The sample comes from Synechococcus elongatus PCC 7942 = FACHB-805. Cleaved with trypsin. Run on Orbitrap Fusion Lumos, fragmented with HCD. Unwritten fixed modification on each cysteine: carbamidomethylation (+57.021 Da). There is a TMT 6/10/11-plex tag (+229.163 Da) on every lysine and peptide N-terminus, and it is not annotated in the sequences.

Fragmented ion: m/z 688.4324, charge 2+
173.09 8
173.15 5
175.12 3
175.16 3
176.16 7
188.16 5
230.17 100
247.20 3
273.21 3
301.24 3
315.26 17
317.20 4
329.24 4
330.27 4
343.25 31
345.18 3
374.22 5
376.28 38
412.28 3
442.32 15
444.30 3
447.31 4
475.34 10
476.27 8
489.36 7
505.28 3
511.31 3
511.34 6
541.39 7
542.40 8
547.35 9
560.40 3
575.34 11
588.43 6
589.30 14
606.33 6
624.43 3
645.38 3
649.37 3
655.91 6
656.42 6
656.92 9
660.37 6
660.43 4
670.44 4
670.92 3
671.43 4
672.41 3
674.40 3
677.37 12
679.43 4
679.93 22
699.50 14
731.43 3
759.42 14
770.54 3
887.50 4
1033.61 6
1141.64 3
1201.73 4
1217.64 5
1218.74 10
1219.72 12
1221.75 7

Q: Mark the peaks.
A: 230.17 -> intact tag, 317.20 -> b1, 376.28 -> y1, 489.36 -> y2, 505.28 -> b3, 606.33 -> b4, 649.37 -> a5, 677.37 -> b5, 679.43 -> precursor-H2O²⁺, 679.93 -> precursor-NH3²⁺, 699.50 -> y4, 770.54 -> y5, 887.50 -> b7

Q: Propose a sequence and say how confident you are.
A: SSTTAPILK (high, 99%)

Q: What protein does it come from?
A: Possible DNA polymerase (Synpcc7942_0186, Q31RV1), residues 2 to 10.

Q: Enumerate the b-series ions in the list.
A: b1, b3, b4, b5 and b7.